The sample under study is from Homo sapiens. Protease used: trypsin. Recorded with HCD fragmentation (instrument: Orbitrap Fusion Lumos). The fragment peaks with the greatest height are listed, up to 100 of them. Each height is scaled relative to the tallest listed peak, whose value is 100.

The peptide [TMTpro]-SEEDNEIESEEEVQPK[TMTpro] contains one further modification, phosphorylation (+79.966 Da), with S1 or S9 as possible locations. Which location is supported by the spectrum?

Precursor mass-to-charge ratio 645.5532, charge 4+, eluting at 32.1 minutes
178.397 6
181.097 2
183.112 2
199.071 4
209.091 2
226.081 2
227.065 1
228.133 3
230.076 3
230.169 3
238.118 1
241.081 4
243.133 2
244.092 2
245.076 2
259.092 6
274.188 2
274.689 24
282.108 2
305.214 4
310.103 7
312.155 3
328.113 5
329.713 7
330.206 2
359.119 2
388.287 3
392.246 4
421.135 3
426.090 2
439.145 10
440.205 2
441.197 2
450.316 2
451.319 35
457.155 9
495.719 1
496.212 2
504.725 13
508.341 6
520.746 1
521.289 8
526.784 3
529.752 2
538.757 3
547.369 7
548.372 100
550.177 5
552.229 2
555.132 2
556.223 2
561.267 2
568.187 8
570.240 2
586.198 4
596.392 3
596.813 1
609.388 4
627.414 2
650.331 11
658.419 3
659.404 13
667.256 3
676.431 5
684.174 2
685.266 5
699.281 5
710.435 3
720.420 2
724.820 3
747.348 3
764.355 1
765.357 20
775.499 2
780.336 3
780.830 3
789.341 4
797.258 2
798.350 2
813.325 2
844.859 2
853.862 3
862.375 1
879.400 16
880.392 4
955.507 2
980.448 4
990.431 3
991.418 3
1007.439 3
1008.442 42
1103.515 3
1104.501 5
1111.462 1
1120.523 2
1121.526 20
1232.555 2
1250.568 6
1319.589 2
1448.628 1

It sits on S9: [TMTpro]-SEEDNEIES[Phospho]EEEVQPK[TMTpro]. The fragment evidence, b4 at 765.357, b6 at 1008.442 and b7 at 1121.526, agrees with S9 but not with S1.

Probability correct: 99%
What each peak is:
internal-NE-H2O: 226.08
internal-ED-H2O: 227.07
internal-VQ: 228.13
internal-DN: 230.08
internal-EE-H2O: 241.08
internal-EI: 243.13
internal-NE: 244.09
internal-ED: 245.08
internal-EE: 259.09
y2 2+: 274.69
tag ion: 305.21
y3-NH3 2+: 330.21
internal-EDN: 359.12
b1: 392.25
internal-ES[Phospho]E: 426.09
y1: 451.32
b2: 521.29
y2: 548.37
internal-ES[Phospho]EE: 555.13
b3: 650.33
y3-H2O: 658.42
y3-NH3: 659.40
y3: 676.43
b4-H2O: 747.35
b4: 765.36
y4: 775.50
b5-NH3: 862.38
b5: 879.40
a6: 980.45
b6-H2O: 990.43
b6-NH3: 991.42
b6: 1008.44
b7-H2O: 1103.52
b7-NH3: 1104.50
b7: 1121.53
b8-H2O: 1232.56
b8: 1250.57
b9-H3PO4: 1319.59
b10-H3PO4: 1448.63